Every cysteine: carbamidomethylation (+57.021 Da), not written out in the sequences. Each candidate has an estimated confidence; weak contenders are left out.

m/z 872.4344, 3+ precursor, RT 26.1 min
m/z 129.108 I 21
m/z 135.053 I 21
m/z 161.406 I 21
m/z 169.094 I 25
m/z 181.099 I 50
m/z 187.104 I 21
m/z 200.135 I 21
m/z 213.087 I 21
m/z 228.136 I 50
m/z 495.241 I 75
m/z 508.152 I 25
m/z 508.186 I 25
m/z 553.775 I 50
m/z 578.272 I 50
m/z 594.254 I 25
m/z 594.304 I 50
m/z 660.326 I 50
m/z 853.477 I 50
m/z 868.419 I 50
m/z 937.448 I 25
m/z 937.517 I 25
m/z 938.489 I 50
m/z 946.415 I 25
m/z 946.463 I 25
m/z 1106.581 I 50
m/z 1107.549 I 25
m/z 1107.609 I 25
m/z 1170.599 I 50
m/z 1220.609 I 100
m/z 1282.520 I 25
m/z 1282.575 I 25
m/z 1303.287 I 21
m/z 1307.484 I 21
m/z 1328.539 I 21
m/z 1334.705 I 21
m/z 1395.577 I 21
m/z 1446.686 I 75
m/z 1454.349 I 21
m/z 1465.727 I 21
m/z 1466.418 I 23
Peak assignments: 495.241 y5, 594.304 y6, 938.489 y10, 1106.581 y12, 1220.609 y13, 1282.575 b12
Top hit: SLCYVTGSSVEVINPASGSLVSSSSK - 60%

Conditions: Recorded for this sample: organism: Schwanniomyces etchellsii; strain: CECT 11406; material: yeast cells. The proteins underwent trypsin digestion. Data acquired on TripleTOF 6600+.